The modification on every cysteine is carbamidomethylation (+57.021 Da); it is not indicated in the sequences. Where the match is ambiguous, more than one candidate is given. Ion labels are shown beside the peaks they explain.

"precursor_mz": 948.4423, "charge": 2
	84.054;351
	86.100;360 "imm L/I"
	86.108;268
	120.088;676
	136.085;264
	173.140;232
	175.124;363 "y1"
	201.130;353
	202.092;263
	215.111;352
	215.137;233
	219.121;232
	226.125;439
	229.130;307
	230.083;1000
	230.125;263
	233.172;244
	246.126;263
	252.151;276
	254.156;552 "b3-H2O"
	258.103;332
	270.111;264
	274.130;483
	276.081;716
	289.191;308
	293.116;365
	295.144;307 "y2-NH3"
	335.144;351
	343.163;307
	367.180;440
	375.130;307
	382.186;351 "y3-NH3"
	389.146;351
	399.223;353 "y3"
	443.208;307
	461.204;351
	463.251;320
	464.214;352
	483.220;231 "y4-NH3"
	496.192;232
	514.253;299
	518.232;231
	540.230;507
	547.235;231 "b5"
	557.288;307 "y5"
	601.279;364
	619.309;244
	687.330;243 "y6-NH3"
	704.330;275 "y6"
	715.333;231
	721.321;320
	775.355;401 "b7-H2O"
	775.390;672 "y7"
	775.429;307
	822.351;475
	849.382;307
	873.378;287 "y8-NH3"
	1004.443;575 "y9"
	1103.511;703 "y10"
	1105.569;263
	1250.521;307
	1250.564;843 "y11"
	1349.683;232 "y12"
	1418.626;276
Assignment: ASLCDVFVNDAFGTSHR - 0.99
Modified residues: only the fixed ones
Cleavages seen: 9 of 16
Protein: Phosphoglycerate kinase (pgk, P56154)
Location: 142-158
Residues the ladder does not order: A1-D5, N9-D10, G13-T14, S15-H16

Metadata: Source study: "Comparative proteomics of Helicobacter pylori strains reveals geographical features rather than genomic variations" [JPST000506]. Sample conditions: organism: Helicobacter pylori. Digestion of the proteins employed trypsin.